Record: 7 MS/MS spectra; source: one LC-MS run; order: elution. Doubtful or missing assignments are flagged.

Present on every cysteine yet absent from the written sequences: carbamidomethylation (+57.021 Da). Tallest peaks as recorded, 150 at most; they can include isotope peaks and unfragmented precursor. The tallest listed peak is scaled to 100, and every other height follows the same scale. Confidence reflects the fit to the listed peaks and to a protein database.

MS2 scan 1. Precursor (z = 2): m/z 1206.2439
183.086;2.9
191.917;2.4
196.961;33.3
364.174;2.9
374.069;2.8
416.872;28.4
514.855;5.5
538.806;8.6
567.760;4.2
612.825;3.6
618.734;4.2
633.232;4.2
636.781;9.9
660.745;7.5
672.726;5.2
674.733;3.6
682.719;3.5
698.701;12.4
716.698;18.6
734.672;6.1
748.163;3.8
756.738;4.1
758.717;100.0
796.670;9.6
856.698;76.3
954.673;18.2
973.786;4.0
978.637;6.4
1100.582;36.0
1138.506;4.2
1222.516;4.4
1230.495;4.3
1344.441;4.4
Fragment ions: no ion series assigned
Matches: unassigned

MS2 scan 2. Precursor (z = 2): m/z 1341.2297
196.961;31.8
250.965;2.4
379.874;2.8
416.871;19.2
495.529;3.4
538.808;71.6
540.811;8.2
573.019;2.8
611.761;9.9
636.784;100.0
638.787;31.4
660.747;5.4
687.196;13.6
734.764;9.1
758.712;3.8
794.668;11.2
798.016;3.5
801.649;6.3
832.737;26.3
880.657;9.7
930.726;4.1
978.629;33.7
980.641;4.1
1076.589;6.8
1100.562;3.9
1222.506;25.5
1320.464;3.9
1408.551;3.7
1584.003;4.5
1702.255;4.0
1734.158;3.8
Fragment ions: no ion series assigned
Matches: none found

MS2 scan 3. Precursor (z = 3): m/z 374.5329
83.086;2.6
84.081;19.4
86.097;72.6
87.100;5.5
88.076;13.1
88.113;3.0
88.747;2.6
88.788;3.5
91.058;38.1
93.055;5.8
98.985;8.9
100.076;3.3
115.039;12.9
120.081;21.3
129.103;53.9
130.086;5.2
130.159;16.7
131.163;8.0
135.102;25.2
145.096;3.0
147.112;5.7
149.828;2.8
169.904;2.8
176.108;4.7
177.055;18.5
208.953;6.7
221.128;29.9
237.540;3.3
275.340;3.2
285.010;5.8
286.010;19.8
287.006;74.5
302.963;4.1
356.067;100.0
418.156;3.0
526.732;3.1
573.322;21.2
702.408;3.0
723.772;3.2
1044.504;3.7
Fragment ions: no ion series assigned
Matches: no peptide assigned

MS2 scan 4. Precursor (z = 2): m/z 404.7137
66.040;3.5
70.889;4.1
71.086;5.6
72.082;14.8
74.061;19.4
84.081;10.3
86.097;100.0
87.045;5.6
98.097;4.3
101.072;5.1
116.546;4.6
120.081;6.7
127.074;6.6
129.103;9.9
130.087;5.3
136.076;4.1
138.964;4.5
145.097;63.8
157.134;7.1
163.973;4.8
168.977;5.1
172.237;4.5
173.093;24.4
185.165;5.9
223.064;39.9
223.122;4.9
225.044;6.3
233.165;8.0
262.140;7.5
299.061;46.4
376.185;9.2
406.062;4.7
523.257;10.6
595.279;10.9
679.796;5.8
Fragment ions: imm. L/I at 86.097, a2 at 145.097, b2 at 173.093, a1 at 74.061, y4 at 523.257, imm. K-NH3 at 84.081, y1-H2O at 129.103, y3 at 376.185, y2 at 262.140, imm. F at 120.081, y1-NH3 at 130.087
Matches:
* TALFNDK, 60%

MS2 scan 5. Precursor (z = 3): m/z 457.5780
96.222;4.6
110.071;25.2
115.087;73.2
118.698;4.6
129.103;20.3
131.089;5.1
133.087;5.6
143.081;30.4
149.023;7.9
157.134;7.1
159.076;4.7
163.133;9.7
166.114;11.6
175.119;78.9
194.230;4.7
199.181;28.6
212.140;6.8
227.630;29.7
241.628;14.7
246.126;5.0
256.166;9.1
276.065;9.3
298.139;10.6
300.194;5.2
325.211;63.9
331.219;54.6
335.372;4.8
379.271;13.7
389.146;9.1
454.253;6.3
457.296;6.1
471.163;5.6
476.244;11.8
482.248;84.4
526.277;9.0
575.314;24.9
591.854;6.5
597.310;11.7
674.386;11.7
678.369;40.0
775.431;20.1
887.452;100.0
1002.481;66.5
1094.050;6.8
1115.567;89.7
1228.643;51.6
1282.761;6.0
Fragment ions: y7 at 887.452, y9 at 1115.567, y1 at 175.119, a2 at 115.087, y8 at 1002.481, y2 at 331.219, y10 at 1228.643, b2 at 143.081, y5-NH3 at 597.310, y2²⁺ at 166.114, int(DC) at 276.065, b3 at 256.166, y4-NH3 at 526.277
Matches:
* AALIDCLAPDRR, 75%

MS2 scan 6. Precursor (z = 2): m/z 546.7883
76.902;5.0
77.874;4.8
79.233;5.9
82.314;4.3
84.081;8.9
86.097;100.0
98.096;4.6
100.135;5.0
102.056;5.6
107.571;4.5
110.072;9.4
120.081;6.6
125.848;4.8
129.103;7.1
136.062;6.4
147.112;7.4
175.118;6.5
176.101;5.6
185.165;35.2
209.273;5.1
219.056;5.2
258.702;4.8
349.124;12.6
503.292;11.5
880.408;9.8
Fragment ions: no ion series assigned
Matches: no confident match

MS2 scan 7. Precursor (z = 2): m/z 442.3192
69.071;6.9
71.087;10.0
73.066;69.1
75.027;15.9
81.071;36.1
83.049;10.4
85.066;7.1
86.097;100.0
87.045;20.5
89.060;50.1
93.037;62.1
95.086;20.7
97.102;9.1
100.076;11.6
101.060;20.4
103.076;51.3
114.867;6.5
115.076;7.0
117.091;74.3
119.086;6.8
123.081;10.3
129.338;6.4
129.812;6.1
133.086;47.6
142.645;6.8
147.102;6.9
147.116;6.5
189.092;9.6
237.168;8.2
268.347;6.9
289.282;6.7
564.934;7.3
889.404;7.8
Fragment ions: no ion series assigned
Matches: no reliable match

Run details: The protease here was trypsin.